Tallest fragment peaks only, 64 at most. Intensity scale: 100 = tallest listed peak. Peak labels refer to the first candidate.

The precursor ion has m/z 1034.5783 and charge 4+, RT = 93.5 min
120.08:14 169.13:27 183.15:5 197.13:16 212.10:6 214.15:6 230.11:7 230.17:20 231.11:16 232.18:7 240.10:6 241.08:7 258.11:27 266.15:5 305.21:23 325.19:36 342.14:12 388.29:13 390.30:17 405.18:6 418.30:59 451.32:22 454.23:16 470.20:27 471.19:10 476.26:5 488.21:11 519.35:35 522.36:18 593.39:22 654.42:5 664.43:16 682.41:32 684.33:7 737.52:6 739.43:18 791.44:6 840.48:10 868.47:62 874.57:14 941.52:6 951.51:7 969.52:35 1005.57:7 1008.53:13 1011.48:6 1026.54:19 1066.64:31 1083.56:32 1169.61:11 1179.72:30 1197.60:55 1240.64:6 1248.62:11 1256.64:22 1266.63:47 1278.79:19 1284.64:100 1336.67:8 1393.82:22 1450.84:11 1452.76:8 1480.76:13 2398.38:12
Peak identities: {"y1": 451.32, "y2": 522.36, "y3": 593.39, "y4": 664.43, "y6": 874.57, "b1": 737.52, "b4": 1066.64, "b5": 1179.72, "b6": 1278.79, "b7": 1393.82, "b8": 1450.84, "b9^2": 791.44, "b14": 2398.38, "cleaved tag": 305.21}
ID: [+304.2071]-K[+304.2071]AEEIVN[+0.9840]GMIEAAK[+304.2071]PVYTQDC[+57.0215]PLAAAK[+304.2071]
ID confidence: secure
Formula: C159[13C]28H308N36[15N]8O54S2
Calculated monoisotopic mass: 4134.2851 Da
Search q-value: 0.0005
Taxon: Mus musculus

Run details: The sample under study is from Mus musculus. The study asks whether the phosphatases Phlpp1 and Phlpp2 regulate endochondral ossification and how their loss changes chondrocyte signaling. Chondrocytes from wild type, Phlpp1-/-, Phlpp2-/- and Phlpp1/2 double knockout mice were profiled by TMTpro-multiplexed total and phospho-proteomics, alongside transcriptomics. The sample: material: chondrocytes; extract: total protein (unenriched); fraction: 05. Protease used: trypsin. Spectra from Orbitrap Fusion Lumos.